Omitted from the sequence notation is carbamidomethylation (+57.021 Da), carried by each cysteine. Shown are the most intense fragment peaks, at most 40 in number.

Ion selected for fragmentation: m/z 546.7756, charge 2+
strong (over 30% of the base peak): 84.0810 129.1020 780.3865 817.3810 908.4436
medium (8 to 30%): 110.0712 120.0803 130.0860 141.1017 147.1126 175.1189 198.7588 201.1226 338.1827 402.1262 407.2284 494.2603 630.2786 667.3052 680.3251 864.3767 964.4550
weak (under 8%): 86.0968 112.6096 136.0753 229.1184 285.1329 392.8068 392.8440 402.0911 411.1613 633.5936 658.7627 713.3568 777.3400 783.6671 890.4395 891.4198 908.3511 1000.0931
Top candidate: KFHGESPYK
Estimated confidence: 99%
Molecular formula: C51H73N13O14
Monoisotopic mass: 1091.5400 Da
Precursor error: -3.1 ppm
Explained intensity: 53%
Bonds covered: 6 of 8
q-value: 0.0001
Order taken from the database: G4-E5, P7-Y8
Assignments:
84.0810 immonium K-NH3
110.0712 immonium H
120.0803 immonium F
129.1020 y1-H2O
130.0860 y1-NH3
136.0753 immonium Y
147.1126 y1
407.2284 y3
411.1613 int. HGES
494.2603 y4
680.3251 y6
817.3810 y7
964.4550 y8

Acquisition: Sample source (organism): Schistosoma mansoni. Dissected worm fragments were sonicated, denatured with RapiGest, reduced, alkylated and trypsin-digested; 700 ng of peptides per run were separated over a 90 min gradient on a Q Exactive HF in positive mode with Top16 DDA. Enzymatic digestion was performed using trypsin. The mass spectrometer was Q Exactive HF.